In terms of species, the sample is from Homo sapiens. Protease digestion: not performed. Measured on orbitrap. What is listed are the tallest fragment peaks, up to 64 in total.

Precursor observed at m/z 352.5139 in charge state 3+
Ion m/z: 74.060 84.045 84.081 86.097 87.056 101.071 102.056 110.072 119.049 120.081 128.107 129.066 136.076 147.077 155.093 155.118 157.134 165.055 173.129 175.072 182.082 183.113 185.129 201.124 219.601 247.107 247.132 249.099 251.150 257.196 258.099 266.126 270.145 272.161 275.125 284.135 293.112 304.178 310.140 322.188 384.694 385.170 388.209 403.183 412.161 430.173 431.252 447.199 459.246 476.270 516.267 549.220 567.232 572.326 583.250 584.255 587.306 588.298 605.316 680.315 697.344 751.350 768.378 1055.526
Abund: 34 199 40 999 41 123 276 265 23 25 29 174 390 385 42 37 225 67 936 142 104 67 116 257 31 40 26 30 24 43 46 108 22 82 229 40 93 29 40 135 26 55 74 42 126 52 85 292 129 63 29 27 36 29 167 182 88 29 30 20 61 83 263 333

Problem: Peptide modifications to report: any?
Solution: None to report.

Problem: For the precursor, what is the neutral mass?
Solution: (m/z − 1.00728) × 3 = 1054.520 Da.

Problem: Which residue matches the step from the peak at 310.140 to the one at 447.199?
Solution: gap=137.059; residue=histidine (H); residue mass=137.059

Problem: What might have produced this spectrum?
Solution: SSIALHHQY - 0.99

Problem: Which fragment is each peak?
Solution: 84.045: Imm-Q-NH3; 86.097: Imm-L/I; 101.071: Imm-Q; 110.072: Imm-H; 136.076: Imm-Y; 147.077: a2+; 157.134: int. IA-CO; 173.129: int. SI-CO; 175.072: b2+; 182.082: y1+; 183.113: int. SI-H2O; 185.129: int. IA; 201.124: int. SI; 247.132: int. HH-CO; 251.150: int. LH; 266.126: int. HQ; 270.145: b3-H2O+; 272.161: int. SIA; 275.125: int. HH; 293.112: y2-NH3+; 310.140: y2+; 322.188: int. ALH; 384.694: y6++; 388.209: int. LHH; 403.183: int. HHQ; 430.173: y3-NH3+; 447.199: y3+; 459.246: int. ALHH; 516.267: int. LHHQ; 567.232: y4-NH3+; 584.255: y4+; 680.315: y5-NH3+; 697.344: y5+; 751.350: y6-NH3+; 768.378: y6+; 1055.526: prec+

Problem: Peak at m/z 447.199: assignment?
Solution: At m/z 447.199 the ion is y3+, which denotes the last 3 residues (HQY), charge 1+.

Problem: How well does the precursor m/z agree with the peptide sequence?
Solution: Expected m/z 352.5138; deviation +0.3 ppm.